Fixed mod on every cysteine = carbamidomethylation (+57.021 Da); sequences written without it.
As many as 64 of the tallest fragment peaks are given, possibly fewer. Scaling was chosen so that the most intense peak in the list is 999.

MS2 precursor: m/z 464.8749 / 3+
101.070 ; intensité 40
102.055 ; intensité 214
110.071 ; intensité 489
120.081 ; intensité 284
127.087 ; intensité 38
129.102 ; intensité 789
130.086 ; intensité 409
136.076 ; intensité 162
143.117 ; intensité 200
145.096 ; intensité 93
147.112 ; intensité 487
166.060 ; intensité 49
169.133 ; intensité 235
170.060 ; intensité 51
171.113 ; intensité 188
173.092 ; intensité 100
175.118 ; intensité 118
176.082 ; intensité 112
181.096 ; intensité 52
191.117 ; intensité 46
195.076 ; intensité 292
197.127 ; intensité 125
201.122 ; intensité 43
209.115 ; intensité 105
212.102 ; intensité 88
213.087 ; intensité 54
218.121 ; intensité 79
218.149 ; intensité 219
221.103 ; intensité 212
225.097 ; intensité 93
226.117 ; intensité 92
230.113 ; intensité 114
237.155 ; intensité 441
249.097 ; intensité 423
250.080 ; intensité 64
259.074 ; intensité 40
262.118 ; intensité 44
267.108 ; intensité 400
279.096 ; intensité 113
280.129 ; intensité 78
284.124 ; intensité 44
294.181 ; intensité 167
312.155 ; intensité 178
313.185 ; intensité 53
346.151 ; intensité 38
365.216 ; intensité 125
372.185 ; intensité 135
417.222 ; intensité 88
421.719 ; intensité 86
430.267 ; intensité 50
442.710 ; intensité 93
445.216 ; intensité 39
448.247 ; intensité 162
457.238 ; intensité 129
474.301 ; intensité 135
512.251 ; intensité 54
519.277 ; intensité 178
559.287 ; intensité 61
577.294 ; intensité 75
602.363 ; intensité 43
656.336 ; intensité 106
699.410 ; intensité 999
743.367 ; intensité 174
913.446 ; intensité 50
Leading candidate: EHPVDSSEM[Oxidation]AFK
Conf.: high, 90%
Chemical formula: C59H89N15O22S
Calculated monoisotopic mass: 1391.6027 Da
Mass error: +0.1 ppm
Matched intensity: 40%
Bonds covered: 5 of 11
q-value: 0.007
Neutral mass: 1391.603 Da
Residues the ladder does not order: E1-H2, P3-E8
Marked peaks: y1-H2O (129.102) | immonium H (110.071) | y1 (147.112) | b2-H2O (249.097) | y1-NH3 (130.086) | b2 (267.108) | immonium F (120.081) | a1 (102.055) | int PVD (312.155) | y2 (294.181) | y3 (365.216) | y5-CH4SO (577.294) | y4 (512.251) | b4-H2O (445.216) | b3-H2O (346.151)

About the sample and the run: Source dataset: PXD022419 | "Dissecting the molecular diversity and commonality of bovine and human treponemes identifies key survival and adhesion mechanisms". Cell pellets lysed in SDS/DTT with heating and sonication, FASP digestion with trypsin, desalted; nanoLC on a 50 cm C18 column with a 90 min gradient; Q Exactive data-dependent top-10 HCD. Sample conditions: material: cell pellet. Enzyme: trypsin. The peptides were measured on Q Exactive.